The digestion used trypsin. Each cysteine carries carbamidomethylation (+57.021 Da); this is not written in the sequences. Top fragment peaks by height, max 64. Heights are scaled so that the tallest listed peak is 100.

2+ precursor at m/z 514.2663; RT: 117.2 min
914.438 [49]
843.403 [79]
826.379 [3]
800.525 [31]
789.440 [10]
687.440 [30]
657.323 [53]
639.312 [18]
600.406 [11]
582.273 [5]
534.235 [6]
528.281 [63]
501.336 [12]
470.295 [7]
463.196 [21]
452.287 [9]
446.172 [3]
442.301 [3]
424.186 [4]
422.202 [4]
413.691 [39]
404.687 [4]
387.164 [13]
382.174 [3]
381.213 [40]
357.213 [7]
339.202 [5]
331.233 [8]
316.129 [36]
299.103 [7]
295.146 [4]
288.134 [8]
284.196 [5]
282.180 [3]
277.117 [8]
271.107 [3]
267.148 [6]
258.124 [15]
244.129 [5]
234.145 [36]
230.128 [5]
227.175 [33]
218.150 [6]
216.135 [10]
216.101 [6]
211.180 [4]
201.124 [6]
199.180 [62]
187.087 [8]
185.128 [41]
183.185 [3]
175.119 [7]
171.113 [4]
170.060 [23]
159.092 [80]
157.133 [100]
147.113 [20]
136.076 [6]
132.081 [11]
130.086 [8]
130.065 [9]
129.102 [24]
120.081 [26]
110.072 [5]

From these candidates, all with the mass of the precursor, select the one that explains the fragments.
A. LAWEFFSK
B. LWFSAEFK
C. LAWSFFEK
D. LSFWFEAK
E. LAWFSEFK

A: LAWEFFSK. A count of matched b and y ions gives 9 for A, 2 for B, 6 for C, 4 for D and 6 for E.

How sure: 99%
Fragment ions: imm F (120.081), y1-18 (129.102), y1-17 (130.086), y1 (147.113), a2 (157.133), imm W (159.092), b2 (185.128), y2-18 (216.135), AW-28 internal (230.128), y2 (234.145), AW internal (258.124), FF-28 internal (267.148), EF internal (277.117), WE-28 internal (288.134), FF internal (295.146), WE internal (316.129), y3 (381.213), FFS internal (382.174), AWE internal (387.164), y6-17^2+ (413.691), y6^2+ (422.202), EFF internal (424.186), WEF internal (463.196), y4 (528.281), AWEF internal (534.235), y5-18 (639.312), y5 (657.323), y6-17 (826.379), y6 (843.403), y7 (914.438)